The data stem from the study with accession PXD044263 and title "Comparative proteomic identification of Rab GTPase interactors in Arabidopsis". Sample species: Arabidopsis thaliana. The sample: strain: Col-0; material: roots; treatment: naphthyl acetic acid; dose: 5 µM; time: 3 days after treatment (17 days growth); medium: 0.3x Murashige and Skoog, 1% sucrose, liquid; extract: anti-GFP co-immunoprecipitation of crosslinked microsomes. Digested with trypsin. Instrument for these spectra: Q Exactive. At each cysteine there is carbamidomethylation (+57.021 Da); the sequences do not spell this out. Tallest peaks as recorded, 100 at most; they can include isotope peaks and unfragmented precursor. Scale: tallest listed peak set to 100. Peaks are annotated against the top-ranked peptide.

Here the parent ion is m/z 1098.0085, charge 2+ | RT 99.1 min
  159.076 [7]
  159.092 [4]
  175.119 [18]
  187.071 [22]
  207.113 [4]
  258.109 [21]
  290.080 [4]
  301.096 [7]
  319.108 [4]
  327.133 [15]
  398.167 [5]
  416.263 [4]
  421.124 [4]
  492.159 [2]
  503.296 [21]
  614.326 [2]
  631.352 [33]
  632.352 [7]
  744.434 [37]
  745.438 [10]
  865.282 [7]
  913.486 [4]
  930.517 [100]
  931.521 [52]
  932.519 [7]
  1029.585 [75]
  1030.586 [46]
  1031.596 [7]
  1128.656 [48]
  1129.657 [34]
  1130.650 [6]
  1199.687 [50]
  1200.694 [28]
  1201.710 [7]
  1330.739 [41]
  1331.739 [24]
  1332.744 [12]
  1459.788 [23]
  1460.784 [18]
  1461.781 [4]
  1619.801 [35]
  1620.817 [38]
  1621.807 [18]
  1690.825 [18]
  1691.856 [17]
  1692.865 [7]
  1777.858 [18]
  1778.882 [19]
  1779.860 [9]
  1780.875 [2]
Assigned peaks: a2 159.076; immonium W 159.092; y1 175.119; b2 187.071; b3 258.109; CE internal 290.080; ACS-H2O internal 301.096; ACS internal 319.108; y3 416.263; CEM internal 421.124; ACEM internal 492.159; y4 503.296; y5-NH3 614.326; y5 631.352; y5 isotope 632.352; y6 744.434; y6 isotope 745.438; b8 865.282; y7-NH3 913.486; y7 930.517; y7 isotope 931.521; y7 2nd isotope 932.519; y8 1029.585; y8 isotope 1030.586; y8 2nd isotope 1031.596; y9 1128.656; y9 isotope 1129.657; y9 2nd isotope 1130.650; y10 1199.687; y10 isotope 1200.694; y11 1330.739; y11 isotope 1331.739; y11 2nd isotope 1332.744; y12 1459.788; y12 isotope 1460.784; y12 2nd isotope 1461.781; y13 1619.801; y13 isotope 1620.817; y13 2nd isotope 1621.807; y14 1690.825; y15 1777.858
Proposed sequence: DAACSACEMAVVWIQSQLR, very strong, 99%
Precursor error: +2.5 ppm | Cleavages seen: 16 of 18 | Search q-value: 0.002 | Precursor neutral mass: 2194.002 Da